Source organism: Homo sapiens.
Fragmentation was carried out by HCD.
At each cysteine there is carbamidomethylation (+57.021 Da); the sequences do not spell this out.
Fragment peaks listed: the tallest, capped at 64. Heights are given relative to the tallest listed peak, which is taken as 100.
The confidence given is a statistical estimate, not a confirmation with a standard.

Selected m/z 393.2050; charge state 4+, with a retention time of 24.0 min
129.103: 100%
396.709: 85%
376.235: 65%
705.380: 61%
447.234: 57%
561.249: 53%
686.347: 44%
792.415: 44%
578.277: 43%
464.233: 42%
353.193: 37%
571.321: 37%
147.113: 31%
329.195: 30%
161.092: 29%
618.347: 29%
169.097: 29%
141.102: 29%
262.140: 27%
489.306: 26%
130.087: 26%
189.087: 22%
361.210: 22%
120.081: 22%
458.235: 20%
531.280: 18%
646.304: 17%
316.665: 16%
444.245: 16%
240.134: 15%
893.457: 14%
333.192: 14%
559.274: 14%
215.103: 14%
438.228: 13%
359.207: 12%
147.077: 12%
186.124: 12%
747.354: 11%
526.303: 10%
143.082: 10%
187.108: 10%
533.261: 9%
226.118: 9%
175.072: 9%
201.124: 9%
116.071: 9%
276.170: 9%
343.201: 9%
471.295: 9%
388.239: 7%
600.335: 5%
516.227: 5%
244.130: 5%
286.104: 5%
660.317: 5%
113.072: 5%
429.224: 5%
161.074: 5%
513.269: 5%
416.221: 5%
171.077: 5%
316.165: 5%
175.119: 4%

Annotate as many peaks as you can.
Imm-F at 120.081; y1-H2O at 129.103; y1-NH3 at 130.087; SS-CO internal at 147.077; y1 at 147.113; TS-CO internal at 161.092; TS-H2O internal at 171.077; SS internal at 175.072; VD-CO internal at 187.108; TS internal at 189.087; VT internal at 201.124; VD internal at 215.103; y2-H2O at 244.130; y2 at 262.140; b2 at 276.170; b3-NH3 at 316.165; b3 at 333.192; y3-H2O at 343.201; y6^2 at 353.193; y3 at 361.210; y7^2 at 396.709; y8-H2O^2 at 438.228; SEKV internal at 444.245; y8^2 at 447.234; b4 at 464.233; y4-H2O at 471.295; y4 at 489.306; b5-NH3 at 561.249; b5 at 578.277; y5-H2O at 600.335; y5 at 618.347; b6-NH3 at 660.317; y6 at 705.380; y7 at 792.415; y8 at 893.457

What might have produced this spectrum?
KFGMNVTSSEKVDK 0.99

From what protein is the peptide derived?
Phosphatidylinositol-3,5-bisphosphate 3-phosphatase MTMR14 (MTMR14, Q8NCE2), residues 222 to 235.

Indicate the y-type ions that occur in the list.
y1, y2, y3, y4, y5, y6, y7 and y8.